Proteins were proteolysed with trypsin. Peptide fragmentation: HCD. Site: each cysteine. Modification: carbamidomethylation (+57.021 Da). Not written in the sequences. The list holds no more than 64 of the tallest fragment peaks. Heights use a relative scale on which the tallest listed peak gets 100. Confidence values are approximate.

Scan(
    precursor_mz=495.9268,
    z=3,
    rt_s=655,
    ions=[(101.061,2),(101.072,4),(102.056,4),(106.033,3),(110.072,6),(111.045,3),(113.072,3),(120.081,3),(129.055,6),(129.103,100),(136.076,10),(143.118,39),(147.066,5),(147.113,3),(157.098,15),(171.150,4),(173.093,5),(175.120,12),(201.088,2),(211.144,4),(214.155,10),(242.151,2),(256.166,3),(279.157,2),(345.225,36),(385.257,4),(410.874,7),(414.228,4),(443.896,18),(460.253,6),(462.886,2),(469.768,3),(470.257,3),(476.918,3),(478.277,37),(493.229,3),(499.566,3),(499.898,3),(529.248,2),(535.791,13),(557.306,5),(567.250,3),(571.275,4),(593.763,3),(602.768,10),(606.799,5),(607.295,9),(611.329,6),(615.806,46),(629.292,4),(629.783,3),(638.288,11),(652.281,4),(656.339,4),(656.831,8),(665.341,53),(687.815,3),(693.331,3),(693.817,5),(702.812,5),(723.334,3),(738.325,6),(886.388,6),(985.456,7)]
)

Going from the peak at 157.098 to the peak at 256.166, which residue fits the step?
The gap comes to 99.068. The residue that fits is valine (V), residue mass 99.068.

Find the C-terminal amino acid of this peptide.
Arginine (R).

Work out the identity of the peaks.
175.12: y1; 345.23: y3; 460.25: y4; 557.31: y5; 279.16: y5 2+; 414.23: y7 2+; 478.28: y8 2+; 535.79: y9 2+; 615.81: y10 2+; 410.87: y10 3+; 665.34: y11 2+; 443.90: y11 3+; 476.92: y12 3+; 157.10: b2; 256.17: b3; 571.28: b10 2+; 469.77: y8-NH3 2+; 606.80: y10-H2O 2+; 607.30: y10-NH3 2+; 656.83: y11-NH3 2+; 129.10: a2

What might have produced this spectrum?
* GVVCDKRNPN[Deamidated]GIR (99%)